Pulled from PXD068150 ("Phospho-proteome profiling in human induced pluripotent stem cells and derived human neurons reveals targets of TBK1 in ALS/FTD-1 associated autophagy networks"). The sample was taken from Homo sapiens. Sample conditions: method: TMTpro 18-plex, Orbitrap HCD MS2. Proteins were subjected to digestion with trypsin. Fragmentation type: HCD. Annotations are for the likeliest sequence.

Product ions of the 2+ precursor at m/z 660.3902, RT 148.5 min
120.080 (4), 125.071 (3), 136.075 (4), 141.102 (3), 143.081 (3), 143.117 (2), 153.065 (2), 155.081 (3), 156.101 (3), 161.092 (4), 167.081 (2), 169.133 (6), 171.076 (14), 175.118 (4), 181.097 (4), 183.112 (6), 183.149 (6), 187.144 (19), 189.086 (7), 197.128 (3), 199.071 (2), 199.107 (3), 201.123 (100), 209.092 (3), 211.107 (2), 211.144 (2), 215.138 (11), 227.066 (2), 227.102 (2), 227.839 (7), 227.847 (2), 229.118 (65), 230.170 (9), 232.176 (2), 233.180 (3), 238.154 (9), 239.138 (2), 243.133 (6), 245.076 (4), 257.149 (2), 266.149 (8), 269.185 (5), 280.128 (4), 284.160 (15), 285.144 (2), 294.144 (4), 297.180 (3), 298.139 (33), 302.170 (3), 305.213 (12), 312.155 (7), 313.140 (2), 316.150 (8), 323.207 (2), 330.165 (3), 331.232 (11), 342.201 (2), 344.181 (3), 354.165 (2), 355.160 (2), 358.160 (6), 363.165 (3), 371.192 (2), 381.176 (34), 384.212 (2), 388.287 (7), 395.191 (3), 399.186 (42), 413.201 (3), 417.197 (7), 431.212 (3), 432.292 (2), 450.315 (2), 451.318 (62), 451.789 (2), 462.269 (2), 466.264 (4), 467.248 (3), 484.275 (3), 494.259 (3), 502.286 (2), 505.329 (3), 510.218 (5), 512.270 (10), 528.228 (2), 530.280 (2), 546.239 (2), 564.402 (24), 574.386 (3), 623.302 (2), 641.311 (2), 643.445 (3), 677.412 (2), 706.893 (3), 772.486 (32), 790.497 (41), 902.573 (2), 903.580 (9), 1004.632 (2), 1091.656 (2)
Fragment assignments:
* 161.092 = int(ST-CO)
* 171.076 = int(ST-H2O)
* 183.149 = int(PL-CO)
* 187.144 = int(TI-CO)
* 189.086 = int(ST)
* 197.128 = int(TI-H2O)
* 199.107 = int(EP-CO)
* 201.123 = a2
* 209.092 = int(EP-H2O)
* 211.107 = b2-H2O
* 211.144 = int(PL)
* 215.138 = int(TI)
* 227.102 = int(EP)
* 229.118 = b2
* 243.133 = int(IE)
* 284.160 = int(LST-H2O)
* 298.139 = b3-H2O
* 302.170 = int(LST)
* 305.213 = intact tag
* 316.150 = b3
* 344.181 = int(TIE)
* 399.186 = b4-H2O
* 417.197 = b4
* 431.212 = int(STIE)
* 451.318 = y1
* 502.286 = a5
* 512.270 = b5-H2O
* 530.280 = b5
* 564.402 = y2
* 641.311 = b6-H2O
* 643.445 = y3-H2O
* 772.486 = y4-H2O
* 790.497 = y4
* 903.580 = y5
* 1004.632 = y6
* 1091.656 = y7
Best match: DLSTIEPLK[TMTpro]
Confidence: moderate, 65%
Competing matches: DISTLEPLK[TMTpro] (very weak, 30%)